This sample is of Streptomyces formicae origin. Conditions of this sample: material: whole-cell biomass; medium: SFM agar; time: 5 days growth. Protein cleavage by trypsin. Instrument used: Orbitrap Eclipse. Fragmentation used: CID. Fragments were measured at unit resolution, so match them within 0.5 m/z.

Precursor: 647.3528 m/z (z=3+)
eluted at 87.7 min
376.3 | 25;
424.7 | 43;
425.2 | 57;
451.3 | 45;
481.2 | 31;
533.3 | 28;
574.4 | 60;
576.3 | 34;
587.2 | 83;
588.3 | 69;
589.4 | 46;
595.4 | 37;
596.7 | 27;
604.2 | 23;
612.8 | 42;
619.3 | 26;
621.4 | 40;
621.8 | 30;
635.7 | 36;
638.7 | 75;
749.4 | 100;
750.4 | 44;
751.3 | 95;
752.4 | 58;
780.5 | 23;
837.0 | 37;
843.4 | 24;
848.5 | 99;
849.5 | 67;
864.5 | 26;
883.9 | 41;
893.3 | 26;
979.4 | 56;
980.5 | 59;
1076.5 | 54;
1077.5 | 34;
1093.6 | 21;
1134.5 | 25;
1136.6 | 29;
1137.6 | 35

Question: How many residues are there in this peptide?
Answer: Residue count: 13.

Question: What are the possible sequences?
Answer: [TMTpro]-LDTDVIDLYYLHR [firm]

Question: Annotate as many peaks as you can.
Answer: y5++ = 376.3, y3 = 425.2, b6++ = 481.2, b2 = 533.3, y4 = 588.3, b8++ = 595.4, y9++ = 596.7, b4 or b10-H2O++ = 749.4, y5 = 751.3, y5 isotope = 752.4, b5 = 848.5, b5 isotope = 849.5, y6 = 864.5, b12++ = 883.9, y7 = 979.4, b7 = 1076.5, b7 isotope = 1077.5

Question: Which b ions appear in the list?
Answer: b2, b5, b6, b7, b8 and b12.

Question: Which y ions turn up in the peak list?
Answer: y3, y4, y5, y6, y7 and y9.